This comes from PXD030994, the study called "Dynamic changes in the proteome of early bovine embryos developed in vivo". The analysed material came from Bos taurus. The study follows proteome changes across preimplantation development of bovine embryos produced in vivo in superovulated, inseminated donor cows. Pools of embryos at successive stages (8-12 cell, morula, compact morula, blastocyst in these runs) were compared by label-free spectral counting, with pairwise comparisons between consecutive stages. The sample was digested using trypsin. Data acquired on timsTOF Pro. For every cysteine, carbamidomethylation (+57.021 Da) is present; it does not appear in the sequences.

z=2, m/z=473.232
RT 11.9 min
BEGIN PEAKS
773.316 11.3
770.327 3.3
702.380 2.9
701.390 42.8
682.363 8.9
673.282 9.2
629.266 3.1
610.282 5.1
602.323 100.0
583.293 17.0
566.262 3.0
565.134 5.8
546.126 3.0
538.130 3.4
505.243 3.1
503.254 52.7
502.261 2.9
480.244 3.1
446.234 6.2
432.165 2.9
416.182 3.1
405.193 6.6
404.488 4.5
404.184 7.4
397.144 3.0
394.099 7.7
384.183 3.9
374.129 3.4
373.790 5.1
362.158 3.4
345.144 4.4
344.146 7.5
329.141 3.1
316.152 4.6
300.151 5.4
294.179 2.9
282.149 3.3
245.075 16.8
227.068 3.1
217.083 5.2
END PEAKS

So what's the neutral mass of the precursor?
M = (m/z − 1.00728) × 2 = 944.449 Da.

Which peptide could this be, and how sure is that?
DEVVVNDR
Probability correct: 99%

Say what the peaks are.
y3 +NDR: 404.184
y4 +V: 503.254
y5 +V: 602.323
y6 +V: 701.390
b2 +DE: 245.075
b3 +V: 344.146
b2-H2O: 227.068
a2: 217.083
a3: 316.152
int VND: 329.141

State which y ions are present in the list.
y3, y4, y5 and y6.